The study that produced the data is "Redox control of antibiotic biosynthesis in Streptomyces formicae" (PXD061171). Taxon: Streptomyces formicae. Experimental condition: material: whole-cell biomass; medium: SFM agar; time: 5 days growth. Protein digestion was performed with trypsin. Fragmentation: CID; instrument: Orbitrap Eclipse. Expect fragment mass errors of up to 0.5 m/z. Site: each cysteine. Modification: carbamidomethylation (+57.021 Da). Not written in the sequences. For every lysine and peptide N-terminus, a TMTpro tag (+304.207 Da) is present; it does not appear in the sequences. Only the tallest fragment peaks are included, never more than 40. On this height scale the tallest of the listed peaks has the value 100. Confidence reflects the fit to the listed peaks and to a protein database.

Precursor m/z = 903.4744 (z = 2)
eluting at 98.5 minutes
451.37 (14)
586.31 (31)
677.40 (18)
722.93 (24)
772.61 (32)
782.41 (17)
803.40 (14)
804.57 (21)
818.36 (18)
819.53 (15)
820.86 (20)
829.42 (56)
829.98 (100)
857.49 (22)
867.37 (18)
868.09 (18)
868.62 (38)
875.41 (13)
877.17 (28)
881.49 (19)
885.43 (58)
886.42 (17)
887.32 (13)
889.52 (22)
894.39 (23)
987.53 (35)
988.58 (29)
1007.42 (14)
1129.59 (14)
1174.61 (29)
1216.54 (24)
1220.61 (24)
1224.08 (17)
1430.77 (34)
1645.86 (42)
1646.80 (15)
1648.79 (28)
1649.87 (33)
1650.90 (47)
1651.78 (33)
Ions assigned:
y6^2 451.37
y4 586.31
b4 677.40
b5-H2O 772.61
prec-H2O^2 894.39
y8 1129.59
y9 1216.54
b8 1220.61
y11 1430.77
Suggested sequence: ATLSLDWETYFR [about even]